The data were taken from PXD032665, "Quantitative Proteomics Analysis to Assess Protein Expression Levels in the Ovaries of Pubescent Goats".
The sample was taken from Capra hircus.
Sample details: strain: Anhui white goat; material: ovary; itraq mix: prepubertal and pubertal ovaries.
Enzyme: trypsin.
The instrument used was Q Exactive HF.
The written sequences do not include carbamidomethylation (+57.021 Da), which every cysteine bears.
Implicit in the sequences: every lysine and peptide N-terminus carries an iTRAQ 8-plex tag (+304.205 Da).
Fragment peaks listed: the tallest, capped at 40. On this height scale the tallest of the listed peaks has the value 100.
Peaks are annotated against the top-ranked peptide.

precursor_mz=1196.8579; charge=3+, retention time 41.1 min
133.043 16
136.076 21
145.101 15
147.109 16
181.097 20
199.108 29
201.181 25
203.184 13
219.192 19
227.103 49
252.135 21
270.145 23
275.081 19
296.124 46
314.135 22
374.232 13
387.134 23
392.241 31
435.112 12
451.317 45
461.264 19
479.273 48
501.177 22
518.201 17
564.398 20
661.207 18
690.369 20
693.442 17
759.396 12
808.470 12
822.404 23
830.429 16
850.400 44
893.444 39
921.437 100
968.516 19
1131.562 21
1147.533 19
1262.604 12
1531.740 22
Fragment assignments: 451.32: y1 +K; 564.40: y2 +L; 693.44: y3 +E; 808.47: y4 +D; 1131.56: y6 +YC; 1262.60: y7 +M; 1531.74: y10 +PTA; 392.24: b1 +S; 479.27: b2 +S; 690.37: b4 +PN; 850.40: b5 +C; 921.44: b6 +A; 1147.53: b8 +PE; 461.26: b2-H2O; 822.40: a5; 893.44: a6; 181.10: int. PT-H2O; 199.11: int. PT; 227.10: int. PE; 252.14: int. PTA-H2O; 270.15: int. PTA; 275.08: int. NC; 296.12: int. PES-H2O; 314.14: int. PES; 387.13: int. PEC; 435.11: int. CNC; 501.18: int. PECN; 661.21: int. PECNC; 133.04: imm. C(cam); 136.08: imm. Y
Putative peptide: SSPNCAPECNCPESYPTAMYCDELK, 0.99
Error: -2.2 ppm | Explained intensity: 84% | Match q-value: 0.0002 | Order taken from the database: P3-N4, P7-E8, C9-Y15, P16-A18, Y20-C21